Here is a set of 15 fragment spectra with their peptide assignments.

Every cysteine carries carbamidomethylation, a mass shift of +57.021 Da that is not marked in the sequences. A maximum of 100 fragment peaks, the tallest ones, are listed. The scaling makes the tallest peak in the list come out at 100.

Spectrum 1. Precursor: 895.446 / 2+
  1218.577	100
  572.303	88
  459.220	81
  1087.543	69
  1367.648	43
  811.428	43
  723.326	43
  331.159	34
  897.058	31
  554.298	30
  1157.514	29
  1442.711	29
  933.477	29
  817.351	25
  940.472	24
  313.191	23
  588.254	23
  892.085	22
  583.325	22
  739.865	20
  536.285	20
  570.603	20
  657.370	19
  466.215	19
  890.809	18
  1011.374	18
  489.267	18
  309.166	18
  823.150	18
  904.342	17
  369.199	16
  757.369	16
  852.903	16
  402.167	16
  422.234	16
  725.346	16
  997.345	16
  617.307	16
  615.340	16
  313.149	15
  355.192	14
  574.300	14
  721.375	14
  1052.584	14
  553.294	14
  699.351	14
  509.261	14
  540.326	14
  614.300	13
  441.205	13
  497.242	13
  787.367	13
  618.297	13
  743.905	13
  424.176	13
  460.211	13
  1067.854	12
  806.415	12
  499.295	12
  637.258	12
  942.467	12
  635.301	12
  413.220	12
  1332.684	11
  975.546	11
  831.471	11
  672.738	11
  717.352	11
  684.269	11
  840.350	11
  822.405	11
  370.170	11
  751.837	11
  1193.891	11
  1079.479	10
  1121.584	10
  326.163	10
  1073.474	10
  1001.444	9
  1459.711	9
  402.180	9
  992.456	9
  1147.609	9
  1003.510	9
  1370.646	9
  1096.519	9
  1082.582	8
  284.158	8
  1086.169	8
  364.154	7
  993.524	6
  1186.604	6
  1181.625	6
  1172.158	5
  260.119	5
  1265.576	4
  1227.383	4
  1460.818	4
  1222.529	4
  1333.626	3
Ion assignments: 583.325 [y5], 811.428 [y7], 940.472 [y8], 1087.543 [y9], 1218.577 [y10], 1459.711 [y12], 260.119 [b3], 331.159 [b4], 459.220 [b5], 572.303 [b6], 1442.711 [y12-NH3], 721.375 [y12-H2O 2+], 757.369 [y13-NH3 2+], 313.149 [b4-H2O], 441.205 [b5-H2O], 554.298 [b6-H2O]
Matches:
- STAAQIMFEEVFAFAK	confident, 99%

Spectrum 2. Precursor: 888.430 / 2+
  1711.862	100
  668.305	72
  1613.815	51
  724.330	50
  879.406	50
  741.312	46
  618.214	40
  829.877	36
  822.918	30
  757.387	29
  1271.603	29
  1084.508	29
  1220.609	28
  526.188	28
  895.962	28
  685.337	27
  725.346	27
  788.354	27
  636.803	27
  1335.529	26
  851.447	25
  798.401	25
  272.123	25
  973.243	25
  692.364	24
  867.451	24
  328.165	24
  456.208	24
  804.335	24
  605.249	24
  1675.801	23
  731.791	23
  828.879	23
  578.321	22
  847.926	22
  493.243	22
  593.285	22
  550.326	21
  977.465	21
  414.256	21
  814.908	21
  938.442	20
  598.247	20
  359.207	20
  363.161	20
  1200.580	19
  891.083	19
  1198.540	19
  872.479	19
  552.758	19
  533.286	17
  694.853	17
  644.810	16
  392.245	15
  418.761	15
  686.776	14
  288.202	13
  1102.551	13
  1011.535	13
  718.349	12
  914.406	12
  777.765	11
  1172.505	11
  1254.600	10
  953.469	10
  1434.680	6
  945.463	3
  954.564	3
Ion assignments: 953.469 [y7], 1084.508 [y8], 1198.540 [y9], 668.305 [y10 2+], 328.165 [b3], 578.321 [b5], 692.364 [b6], 1271.603 [y10-CH4SO], 977.465 [b9-CH4SO]
Matches:
- VPMIHNMAM[Oxidation]HYLFR	fairly confident, 90%

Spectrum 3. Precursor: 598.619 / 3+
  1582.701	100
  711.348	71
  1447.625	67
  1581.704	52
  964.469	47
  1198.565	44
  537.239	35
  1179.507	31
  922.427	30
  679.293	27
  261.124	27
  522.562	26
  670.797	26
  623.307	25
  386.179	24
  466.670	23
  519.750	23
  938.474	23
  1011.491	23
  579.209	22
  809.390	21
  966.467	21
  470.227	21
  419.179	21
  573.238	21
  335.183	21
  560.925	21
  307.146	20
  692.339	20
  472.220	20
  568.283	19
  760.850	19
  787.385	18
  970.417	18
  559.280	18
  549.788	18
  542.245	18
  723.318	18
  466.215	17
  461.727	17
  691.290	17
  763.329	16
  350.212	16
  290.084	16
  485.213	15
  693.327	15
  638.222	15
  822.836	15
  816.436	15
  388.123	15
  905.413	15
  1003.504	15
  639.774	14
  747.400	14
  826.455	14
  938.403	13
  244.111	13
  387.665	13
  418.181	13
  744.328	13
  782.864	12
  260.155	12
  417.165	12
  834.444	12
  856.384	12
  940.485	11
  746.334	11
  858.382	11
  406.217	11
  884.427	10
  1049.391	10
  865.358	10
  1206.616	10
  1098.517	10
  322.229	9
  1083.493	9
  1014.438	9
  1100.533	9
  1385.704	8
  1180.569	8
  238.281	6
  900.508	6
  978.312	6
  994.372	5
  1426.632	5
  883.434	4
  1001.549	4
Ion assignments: 307.146 [y2], 711.348 [y5], 938.474 [y7], 1098.517 [y8], 1581.704 [y12], 560.925 [y13 3+], 350.212 [b3], 856.384 [b7], 970.417 [b8], 1083.493 [b9], 418.181 [y3-H2O], 693.327 [y5-H2O], 1180.569 [y9-NH3], 670.797 [y10-NH3 2+], 1426.632 [y11-H2O], 322.229 [a3]
Matches:
- IVHSCVCNIFKECK	confident, 99%

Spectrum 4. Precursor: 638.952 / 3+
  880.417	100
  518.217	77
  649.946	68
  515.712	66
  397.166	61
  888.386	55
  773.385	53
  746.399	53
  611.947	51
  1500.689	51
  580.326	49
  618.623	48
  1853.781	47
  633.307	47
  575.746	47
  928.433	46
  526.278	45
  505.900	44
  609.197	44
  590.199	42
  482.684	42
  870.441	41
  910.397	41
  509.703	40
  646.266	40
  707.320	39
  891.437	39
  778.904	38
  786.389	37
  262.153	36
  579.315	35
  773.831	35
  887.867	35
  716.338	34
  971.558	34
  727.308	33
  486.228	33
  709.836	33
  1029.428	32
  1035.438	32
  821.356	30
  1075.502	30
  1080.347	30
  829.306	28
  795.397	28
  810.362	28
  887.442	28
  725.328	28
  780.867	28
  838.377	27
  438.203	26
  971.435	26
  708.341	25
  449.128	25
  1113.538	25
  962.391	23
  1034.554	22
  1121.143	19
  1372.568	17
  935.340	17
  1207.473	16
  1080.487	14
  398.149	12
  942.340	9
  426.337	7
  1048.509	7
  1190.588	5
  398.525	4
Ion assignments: 579.315 [y5], 880.417 [y8], 397.166 [b3], 725.328 [b6], 888.386 [b7], 1035.438 [b8], 518.217 [b8 2+], 1207.473 [b10], 1500.689 [y13-H2O], 707.320 [b6-H2O], 971.435 [b8-CH4SO], 509.703 [b8-NH3 2+], 449.128 [internal M[Oxidation]GDE]
Matches:
- CVHQSLYM[Oxidation]GDEPTPHK	fairly confident, 90%

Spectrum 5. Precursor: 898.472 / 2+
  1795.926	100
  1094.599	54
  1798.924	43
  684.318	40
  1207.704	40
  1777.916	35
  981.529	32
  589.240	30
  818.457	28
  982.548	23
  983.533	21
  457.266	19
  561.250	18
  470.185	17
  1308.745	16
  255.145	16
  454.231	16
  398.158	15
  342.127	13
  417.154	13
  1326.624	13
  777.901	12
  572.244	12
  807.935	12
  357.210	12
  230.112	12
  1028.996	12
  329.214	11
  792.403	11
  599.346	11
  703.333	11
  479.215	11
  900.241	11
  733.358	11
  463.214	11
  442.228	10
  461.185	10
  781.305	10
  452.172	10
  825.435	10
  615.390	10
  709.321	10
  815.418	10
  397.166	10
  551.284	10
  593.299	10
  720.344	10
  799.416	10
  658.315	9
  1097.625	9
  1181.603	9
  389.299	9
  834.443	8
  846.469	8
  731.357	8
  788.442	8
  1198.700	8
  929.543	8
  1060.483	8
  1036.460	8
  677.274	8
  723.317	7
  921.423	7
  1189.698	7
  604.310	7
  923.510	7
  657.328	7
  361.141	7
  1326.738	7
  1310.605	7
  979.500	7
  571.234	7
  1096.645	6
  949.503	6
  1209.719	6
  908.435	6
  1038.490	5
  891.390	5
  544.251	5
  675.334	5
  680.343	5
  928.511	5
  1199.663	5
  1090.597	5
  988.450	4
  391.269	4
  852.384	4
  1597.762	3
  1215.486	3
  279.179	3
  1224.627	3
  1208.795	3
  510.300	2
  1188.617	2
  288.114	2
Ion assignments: 818.457 [y7], 981.529 [y8], 1094.599 [y9], 1207.704 [y10], 1308.745 [y11], 834.443 [y14 2+], 230.112 [b3], 589.240 [b6], 815.418 [b8], 1189.698 [y10-H2O], 825.435 [y14-H2O 2+], 470.185 [b5-H2O], 571.234 [b6-H2O], 684.318 [b7-H2O], 561.250 [a6], 1795.926 [parent], 457.266 [internal ETIL], 479.215 [internal LYSD]
Matches:
- AGTEETILYSDIDLKK	fairly confident, 90%

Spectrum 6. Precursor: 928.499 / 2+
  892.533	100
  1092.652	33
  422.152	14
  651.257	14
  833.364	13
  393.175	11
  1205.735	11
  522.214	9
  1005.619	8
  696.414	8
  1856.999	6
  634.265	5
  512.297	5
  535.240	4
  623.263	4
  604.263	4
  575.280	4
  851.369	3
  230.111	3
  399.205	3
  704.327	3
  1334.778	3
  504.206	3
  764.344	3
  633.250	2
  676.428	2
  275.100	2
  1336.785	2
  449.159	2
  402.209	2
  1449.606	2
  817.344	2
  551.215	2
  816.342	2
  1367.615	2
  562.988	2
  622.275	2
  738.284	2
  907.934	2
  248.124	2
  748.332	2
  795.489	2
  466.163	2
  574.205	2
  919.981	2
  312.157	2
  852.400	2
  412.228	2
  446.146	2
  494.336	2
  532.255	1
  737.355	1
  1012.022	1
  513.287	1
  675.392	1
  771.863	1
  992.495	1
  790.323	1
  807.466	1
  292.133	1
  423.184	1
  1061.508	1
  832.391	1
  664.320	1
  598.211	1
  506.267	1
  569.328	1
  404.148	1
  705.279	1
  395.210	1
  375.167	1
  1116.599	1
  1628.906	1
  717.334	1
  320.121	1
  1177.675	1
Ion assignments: 399.205 [y3], 512.297 [y4], 696.414 [y6], 795.489 [y7], 892.533 [y8], 1005.619 [y9], 1092.652 [y10], 1205.735 [y11], 1334.778 [y12], 230.111 [b2], 393.175 [b3], 522.214 [b4], 651.257 [b5], 764.344 [b6], 851.369 [b7], 1061.508 [b9], 375.167 [b3-H2O], 504.206 [b4-H2O], 633.250 [b5-H2O], 833.364 [b7-H2O], 623.263 [a5], 919.981 [parent-NH3 2+], 422.152 [internal YEE], 535.240 [internal YEEI]
Matches:
- TQYEEISIPVALLSHR	confident, 99%

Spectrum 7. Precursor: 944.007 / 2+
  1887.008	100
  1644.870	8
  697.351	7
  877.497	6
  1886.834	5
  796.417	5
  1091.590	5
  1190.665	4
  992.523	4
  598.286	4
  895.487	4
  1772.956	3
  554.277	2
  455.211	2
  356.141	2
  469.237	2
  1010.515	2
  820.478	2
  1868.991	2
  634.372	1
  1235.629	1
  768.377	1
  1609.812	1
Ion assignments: 634.372 [y6], 820.478 [y8], 877.497 [y9], 992.523 [y10], 1091.590 [y11], 1190.665 [y12], 1644.870 [y16], 1772.956 [y17], 469.237 [b5], 598.286 [b6], 697.351 [b7], 796.417 [b8], 895.487 [b9], 1010.515 [b10], 1235.629 [b13-H2O], 1609.812 [b17-H2O], 1887.008 [parent], 356.141 [internal PEE], 455.211 [internal PEEV], 554.277 [internal PEEVV]
Matches:
- GGKPEEVVVDGSVSSTVLK	confident, 99%

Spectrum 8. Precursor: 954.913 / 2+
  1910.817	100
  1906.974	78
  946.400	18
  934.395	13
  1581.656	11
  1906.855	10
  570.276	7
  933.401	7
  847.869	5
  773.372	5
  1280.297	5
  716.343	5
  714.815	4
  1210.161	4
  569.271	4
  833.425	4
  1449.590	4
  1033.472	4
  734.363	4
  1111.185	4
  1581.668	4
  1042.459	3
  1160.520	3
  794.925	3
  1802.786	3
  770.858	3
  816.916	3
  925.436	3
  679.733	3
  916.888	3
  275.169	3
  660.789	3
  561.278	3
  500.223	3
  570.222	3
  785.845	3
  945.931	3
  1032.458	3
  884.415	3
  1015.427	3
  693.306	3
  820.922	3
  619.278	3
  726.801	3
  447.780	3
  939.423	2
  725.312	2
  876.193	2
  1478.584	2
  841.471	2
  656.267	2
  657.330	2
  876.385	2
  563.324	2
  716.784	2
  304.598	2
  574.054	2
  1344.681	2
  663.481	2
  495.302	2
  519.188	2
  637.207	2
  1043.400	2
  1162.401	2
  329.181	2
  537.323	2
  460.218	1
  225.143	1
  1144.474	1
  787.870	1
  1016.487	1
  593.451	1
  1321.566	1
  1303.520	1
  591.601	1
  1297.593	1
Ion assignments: 569.271 [y4], 716.343 [y5], 773.372 [y6], 933.401 [y7], 1032.458 [y8], 1160.520 [y9], 660.789 [y10 2+], 1449.590 [y11], 725.312 [y11 2+], 329.181 [b3], 460.218 [b4], 1015.427 [y8-NH3], 1303.520 [y10-NH3], 716.784 [y11-NH3 2+], 946.400 [parent-NH3 2+]
Matches:
- NTIMECQVCGFHEQR	fairly confident, 90%

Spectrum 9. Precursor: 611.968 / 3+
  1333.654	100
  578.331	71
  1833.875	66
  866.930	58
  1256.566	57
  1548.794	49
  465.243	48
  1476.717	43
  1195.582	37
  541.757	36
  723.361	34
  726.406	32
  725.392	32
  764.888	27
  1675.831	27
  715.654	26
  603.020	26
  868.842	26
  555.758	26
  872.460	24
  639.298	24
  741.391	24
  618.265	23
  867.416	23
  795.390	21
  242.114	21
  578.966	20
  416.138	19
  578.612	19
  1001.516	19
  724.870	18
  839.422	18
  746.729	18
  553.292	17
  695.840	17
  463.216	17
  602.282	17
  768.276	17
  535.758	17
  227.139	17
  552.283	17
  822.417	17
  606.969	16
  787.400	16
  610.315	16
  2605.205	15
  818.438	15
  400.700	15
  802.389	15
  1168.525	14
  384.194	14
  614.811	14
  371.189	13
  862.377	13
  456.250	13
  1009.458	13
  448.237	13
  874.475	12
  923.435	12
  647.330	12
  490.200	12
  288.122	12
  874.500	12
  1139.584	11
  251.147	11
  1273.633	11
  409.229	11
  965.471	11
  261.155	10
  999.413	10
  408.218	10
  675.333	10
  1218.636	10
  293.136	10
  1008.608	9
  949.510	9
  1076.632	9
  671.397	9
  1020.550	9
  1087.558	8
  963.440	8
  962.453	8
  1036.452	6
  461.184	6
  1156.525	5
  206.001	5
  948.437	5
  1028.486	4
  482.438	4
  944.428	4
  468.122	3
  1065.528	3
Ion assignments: 261.155 [y3], 408.218 [y4], 465.243 [y5], 578.331 [y6], 725.392 [y7], 872.460 [y8], 1001.516 [y9], 1195.582 [y11], 723.361 [y13 2+], 1675.831 [y15], 866.930 [y16 2+], 288.122 [b3], 639.298 [b6], 1256.566 [b11], 764.888 [y14-H2O 2+], 944.428 [b9-H2O], 1833.875 [parent], 461.184 [internal HGHE]
Matches:
- TGETIHGHEFFIGFGGK	confident, 99%

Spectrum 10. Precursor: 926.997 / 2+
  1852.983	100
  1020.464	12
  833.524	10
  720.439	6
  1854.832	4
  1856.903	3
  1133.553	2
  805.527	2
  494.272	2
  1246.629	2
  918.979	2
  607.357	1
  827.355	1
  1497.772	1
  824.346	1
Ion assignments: 824.346 [y7], 1020.464 [y9], 1133.553 [y10], 1246.629 [y11], 494.272 [b4], 607.357 [b5], 720.439 [b6], 833.524 [b7], 805.527 [a7], 1852.983 [parent]
Matches:
- LKDHLLIPVSNSEMEK	fairly confident, 90%

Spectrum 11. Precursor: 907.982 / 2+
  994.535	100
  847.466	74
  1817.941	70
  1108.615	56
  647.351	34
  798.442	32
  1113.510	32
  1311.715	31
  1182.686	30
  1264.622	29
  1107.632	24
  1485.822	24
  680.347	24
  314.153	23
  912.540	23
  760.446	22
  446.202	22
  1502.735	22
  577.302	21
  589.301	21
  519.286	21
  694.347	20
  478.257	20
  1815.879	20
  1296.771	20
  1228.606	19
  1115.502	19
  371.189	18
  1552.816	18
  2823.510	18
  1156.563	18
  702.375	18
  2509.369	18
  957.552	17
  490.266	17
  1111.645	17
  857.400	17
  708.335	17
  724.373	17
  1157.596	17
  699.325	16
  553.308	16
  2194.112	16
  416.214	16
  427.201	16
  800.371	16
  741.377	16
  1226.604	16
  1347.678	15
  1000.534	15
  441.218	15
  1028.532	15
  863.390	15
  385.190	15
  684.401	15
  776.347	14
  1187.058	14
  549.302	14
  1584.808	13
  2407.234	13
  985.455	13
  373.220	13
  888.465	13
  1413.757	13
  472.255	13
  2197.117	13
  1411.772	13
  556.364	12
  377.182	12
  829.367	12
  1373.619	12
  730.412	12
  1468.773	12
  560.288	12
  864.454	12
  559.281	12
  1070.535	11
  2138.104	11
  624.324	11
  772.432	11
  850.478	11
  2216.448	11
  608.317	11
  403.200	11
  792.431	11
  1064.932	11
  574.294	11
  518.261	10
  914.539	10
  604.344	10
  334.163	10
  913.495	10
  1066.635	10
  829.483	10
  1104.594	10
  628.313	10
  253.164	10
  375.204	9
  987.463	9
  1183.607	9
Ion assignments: 519.286 [y4], 647.351 [y5], 760.446 [y6], 847.466 [y7], 994.535 [y8], 1107.632 [y9], 1311.715 [y11], 403.200 [b4], 708.335 [b7], 1552.816 [y14-H2O], 314.153 [b3-H2O], 385.190 [b4-H2O], 375.204 [a4], 680.347 [a7], 377.182 [internal ATGF]
Matches:
- LMSATGFLFSLQQFPK	confident, 99%

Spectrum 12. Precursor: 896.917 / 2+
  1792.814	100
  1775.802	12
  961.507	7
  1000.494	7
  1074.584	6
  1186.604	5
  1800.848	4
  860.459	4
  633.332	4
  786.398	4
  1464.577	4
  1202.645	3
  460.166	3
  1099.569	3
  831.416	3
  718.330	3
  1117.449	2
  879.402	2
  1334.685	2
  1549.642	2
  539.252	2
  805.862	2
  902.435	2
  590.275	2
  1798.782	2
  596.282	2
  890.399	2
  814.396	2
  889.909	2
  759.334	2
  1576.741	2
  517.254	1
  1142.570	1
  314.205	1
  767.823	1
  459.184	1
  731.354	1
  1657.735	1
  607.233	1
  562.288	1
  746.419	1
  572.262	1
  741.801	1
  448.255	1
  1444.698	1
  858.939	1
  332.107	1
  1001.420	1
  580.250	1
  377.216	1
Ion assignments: 786.398 [y6], 1000.494 [y8], 1099.569 [y9], 1186.604 [y10], 731.354 [y12 2+], 1576.741 [y13], 332.107 [b3], 460.166 [b4], 607.233 [b5], 1444.698 [y12-NH3], 1792.814 [parent]
Matches:
- TDDQFSVVDFNHNVR	fairly confident, 90%

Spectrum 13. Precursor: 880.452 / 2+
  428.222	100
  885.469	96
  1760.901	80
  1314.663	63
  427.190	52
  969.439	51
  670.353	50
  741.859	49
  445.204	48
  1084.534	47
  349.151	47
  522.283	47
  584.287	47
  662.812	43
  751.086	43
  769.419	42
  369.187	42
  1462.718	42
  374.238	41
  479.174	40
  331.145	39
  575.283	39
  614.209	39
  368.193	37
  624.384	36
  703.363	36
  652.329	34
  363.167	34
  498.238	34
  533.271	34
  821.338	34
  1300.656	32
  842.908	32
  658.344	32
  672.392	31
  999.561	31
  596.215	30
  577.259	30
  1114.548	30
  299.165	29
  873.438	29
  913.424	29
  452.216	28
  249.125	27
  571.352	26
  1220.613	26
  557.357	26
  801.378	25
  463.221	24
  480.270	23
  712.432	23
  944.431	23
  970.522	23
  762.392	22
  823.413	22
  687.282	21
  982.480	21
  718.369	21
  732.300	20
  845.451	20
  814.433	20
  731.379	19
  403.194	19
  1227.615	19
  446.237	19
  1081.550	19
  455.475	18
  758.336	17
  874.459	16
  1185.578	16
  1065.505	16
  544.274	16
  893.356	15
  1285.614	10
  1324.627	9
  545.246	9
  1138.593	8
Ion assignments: 374.238 [y3], 624.384 [y5], 885.469 [y8], 1114.548 [y10], 1227.615 [y11], 1314.663 [y12], 731.379 [y13 2+], 446.237 [b4], 533.271 [b5], 982.480 [y9-NH3], 428.222 [b4-H2O], 944.431 [b9-H2O], 741.859 [b14-H2O 2+], 349.151 [internal NFS], 463.221 [internal FSLD]
Matches:
- ALNFSLDNSSSHLNLK	fairly confident, 90%

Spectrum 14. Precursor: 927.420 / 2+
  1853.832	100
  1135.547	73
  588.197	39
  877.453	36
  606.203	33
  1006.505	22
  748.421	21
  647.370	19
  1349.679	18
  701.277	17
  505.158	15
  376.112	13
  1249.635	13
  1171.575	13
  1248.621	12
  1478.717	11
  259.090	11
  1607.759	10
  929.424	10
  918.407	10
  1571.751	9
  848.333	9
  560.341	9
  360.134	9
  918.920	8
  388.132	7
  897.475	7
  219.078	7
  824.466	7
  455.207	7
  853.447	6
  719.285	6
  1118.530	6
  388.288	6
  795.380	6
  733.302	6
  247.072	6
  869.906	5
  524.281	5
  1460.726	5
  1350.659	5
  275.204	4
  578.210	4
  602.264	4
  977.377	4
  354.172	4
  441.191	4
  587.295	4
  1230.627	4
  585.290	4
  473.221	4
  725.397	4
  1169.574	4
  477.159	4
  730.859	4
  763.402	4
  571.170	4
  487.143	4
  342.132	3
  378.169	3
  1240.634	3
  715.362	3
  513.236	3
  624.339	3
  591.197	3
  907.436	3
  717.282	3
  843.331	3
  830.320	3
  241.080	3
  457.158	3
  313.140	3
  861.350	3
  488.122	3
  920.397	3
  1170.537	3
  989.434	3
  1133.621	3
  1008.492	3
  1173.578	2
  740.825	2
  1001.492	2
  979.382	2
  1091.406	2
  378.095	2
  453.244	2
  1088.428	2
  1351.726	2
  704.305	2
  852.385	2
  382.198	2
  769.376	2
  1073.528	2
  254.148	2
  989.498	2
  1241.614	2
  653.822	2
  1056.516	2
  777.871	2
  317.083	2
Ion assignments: 275.204 [y2], 388.288 [y3], 560.341 [y5], 647.370 [y6], 748.421 [y7], 877.453 [y8], 1006.505 [y9], 1135.547 [y10], 1248.621 [y11], 1349.679 [y12], 1478.717 [y13], 1607.759 [y14], 869.906 [y15 2+], 247.072 [b2], 376.112 [b3], 505.158 [b4], 606.203 [b5], 719.285 [b6], 848.333 [b7], 977.377 [b8], 989.498 [y9-NH3], 1118.530 [y10-NH3], 1230.627 [y11-H2O], 1460.726 [y13-H2O], 730.859 [y13-H2O 2+], 795.380 [y14-H2O 2+], 487.143 [b4-H2O], 588.197 [b5-H2O], 701.277 [b6-H2O], 830.320 [b7-H2O], 1088.428 [b9-H2O], 219.078 [a2], 578.210 [a5], 918.407 [parent-H2O 2+], 918.920 [parent-NH3 2+], 1853.832 [parent], 241.080 [internal EE-H2O], 259.090 [internal EE], 388.132 [internal EEE], 473.221 [internal EETI]
Matches:
- DMEETIEEETSGDLKK	confident, 99%

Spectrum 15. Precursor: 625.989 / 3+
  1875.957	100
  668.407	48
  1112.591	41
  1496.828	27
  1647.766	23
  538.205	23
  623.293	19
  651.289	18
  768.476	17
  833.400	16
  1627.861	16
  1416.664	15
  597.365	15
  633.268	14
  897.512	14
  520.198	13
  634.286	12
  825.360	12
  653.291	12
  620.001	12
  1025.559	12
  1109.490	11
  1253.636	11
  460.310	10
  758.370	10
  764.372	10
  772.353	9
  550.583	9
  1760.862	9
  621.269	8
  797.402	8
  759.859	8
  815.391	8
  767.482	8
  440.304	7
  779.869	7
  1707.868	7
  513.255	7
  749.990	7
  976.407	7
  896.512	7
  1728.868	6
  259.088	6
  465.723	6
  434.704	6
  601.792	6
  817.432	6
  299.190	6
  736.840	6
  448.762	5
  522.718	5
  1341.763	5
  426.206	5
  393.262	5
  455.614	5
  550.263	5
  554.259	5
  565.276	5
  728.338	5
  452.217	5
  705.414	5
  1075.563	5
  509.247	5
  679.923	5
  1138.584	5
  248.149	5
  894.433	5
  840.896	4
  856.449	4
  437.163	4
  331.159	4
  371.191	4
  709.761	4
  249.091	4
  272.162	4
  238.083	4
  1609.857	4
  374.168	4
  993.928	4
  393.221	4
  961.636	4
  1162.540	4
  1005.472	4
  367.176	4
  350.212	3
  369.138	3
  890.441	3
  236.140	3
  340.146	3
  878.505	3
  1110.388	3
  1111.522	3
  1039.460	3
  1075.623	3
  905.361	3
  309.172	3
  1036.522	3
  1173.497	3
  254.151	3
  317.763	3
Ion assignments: 460.310 [y4], 597.365 [y5], 299.190 [y5 2+], 668.407 [y6], 767.482 [y7], 896.512 [y8], 448.762 [y8 2+], 1025.559 [y9], 1112.591 [y10], 1496.828 [y14], 1627.861 [y15], 437.163 [b4], 538.205 [b5], 651.289 [b6], 764.372 [b7], 426.206 [b8 2+], 1109.490 [b10], 1416.664 [b13], 758.370 [b14 2+], 878.505 [y8-H2O], 1609.857 [y15-H2O], 520.198 [b5-H2O], 833.400 [b8-H2O], 623.293 [a6], 1875.957 [parent]
Matches:
- [Gln->pyro-Glu]-QHMGTLLSEEVAHVLTK	confident, 99%

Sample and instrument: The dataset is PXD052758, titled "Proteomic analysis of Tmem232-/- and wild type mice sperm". The sample comes from Mus musculus. Protein cleavage by trypsin. Instrument of acquisition: timsTOF Pro. Processing: isotope clusters collapsed and converted to charge 1; other peaks left as measured.